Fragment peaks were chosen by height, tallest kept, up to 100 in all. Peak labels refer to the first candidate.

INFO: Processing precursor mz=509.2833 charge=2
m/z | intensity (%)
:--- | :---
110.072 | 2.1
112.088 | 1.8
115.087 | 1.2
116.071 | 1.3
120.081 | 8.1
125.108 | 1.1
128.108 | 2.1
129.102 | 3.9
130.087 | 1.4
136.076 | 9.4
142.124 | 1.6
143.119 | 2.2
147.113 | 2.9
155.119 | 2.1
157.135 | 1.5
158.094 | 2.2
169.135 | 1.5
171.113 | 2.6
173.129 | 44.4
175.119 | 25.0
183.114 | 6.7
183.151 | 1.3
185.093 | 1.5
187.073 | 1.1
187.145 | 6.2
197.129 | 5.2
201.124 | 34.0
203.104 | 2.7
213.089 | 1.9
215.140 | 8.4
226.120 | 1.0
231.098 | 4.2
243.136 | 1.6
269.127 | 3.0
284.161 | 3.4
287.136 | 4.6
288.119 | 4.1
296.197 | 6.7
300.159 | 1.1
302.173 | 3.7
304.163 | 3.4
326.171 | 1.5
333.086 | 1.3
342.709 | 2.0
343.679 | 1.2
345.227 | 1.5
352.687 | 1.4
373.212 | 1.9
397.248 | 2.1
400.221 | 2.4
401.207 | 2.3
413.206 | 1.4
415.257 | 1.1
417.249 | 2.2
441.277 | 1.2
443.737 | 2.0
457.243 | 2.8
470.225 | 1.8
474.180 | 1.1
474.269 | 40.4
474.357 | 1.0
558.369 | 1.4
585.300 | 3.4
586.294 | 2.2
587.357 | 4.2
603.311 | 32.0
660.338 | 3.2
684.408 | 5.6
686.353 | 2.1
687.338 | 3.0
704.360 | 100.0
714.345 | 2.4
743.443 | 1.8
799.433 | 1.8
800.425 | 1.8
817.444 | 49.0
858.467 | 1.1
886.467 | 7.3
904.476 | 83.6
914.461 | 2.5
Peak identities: y1 (175.12) | y2 (304.16) | y3 (417.25) | y4 (474.27) | y5 (603.31) | y6 (704.36) | y6++ (352.69) | y7 (817.44) | y8 (904.48) | b2 (201.12) | b4 (415.26) | y1-NH3 (158.09) | y2-NH3 (287.14) | y3-NH3 (400.22) | y4-NH3 (457.24) | y5-H2O (585.30) | y6-H2O (686.35) | y6-NH3 (687.34) | y6-H2O++ (343.68) | y7-H2O (799.43) | y7-NH3 (800.43) | y8-H2O (886.47) | y8-H2O++ (443.74) | b2-H2O (183.11) | b3-H2O (296.20) | b4-H2O (397.25) | a2 (173.13) | GI-CO internal (143.12) | GI internal (171.11) | EG internal (187.07) | IT-CO internal (187.15) | IT-H2O internal (197.13) | TE-CO internal (203.10) | TE-H2O internal (213.09) | IT internal (215.14) | TE internal (231.10) | IE internal (243.14) | SIT-H2O internal (284.16) | TEG internal (288.12) | EGI internal (300.16) | SIT internal (302.17) | ITEG internal (401.21) | imm. R-NH3 (112.09)
Best candidate: ISITEGIER
Confidence: 0.99
Mods: none
Chemical formula: C43H76N12O16
Calculated monoisotopic mass: 1016.5502 Da
Precursor mass error: +1.8 ppm
Bonds covered: 8 of 8
From protein: Desmoplakin (DSP, P15924)
Location: 2631-2639
Observed mass: 1016.552 Da
Order not fixed by the main ion series: none

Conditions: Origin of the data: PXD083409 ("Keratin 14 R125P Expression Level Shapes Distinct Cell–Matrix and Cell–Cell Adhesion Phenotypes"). The sample derives from Homo sapiens. Cells grown 72 h, crosslinked with DTBP, lysed in RIPA, cell bodies washed off, adhesion complexes scraped, acetone-precipitated, in-gel trypsin digested; nanoLC-MS/MS (UltiMate 3000, Q Exactive HF, 60 min gradient), Mascot/Scaffold spectral counting. The sample: material: integrin adhesion complexes from keratinocytes; time: 72 h culture; extract: DTBP-crosslinked integrin adhesion complex isolation, in-gel trypsin digestion. Digestion of the proteins employed trypsin. MS instrument: Q Exactive HF.